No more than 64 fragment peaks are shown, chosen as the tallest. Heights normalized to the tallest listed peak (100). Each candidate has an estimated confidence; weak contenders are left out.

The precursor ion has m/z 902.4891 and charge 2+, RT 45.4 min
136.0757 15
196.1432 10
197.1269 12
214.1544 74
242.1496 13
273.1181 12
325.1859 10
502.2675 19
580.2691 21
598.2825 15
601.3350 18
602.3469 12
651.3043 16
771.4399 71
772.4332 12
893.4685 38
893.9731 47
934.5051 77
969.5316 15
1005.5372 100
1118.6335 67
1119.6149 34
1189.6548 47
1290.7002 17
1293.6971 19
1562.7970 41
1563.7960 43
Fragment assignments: {"y10": 1005.5372, "y9": 934.5051, "a2": 214.1544, "y8": 771.4399, "precursor-17^2": 893.9731, "y12": 1189.6548, "precursor-18^2": 893.4685, "y5": 502.2675, "y6": 601.3350, "y13": 1290.7002, "immonium Y": 136.0757, "b6-17": 598.2825, "b2": 242.1496, "internal-TGN": 273.1181, "b3-18": 325.1859}
Best match: QITGNTALAYGIVAAGQR
Conf.: 99%
PTMs: none; Chemical formula: C78H130N24O25; Monoisotopic mass: 1802.9639 Da; Error: -0.1 ppm; Matched intensity: 65%; Order taken from the database: Q1-I2, T3-N5, A7-L8, G11-I12, A14-R18

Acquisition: The sample originates from Amycolatopsis mediterranei S699. Experimental condition: material: cells. Proteins were digested with trypsin. MS instrument: Q Exactive.